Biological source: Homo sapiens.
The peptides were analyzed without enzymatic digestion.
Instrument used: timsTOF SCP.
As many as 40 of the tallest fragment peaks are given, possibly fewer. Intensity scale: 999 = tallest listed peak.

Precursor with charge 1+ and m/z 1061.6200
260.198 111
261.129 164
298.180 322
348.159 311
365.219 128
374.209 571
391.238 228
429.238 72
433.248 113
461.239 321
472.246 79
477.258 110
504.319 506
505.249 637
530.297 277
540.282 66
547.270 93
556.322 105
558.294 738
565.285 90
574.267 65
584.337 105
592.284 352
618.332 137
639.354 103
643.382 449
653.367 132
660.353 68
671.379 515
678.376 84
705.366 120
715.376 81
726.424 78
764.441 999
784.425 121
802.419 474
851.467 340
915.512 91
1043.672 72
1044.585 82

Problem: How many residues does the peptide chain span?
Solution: A total of 9 residues.

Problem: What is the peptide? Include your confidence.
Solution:
#1 PLSPYLMLK (99%)

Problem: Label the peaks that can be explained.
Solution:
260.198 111 y2
261.129 164 internal-PY
298.180 322 b3
348.159 311 internal-SPY
365.219 128 ?
374.209 571 internal-PYL
391.238 228 y3
429.238 72 ?
433.248 113 ?
461.239 321 internal-LSPY
472.246 79 ?
477.258 110 ?
504.319 506 y4
505.249 637 internal-PYLM
530.297 277 a5
540.282 66 b5-H2O
547.270 93 ?
556.322 105 ?
558.294 738 b5
565.285 90 ?
574.267 65 ?
584.337 105 ?
592.284 352 ?
618.332 137 internal-PYLML
639.354 103 ?
643.382 449 a6
653.367 132 b6-H2O
660.353 68 ?
671.379 515 b6
678.376 84 ?
705.366 120 ?
715.376 81 ?
726.424 78 ?
764.441 999 y6
784.425 121 ?
802.419 474 b7
851.467 340 y7
915.512 91 b8
1043.672 72 ?
1044.585 82 prec-NH3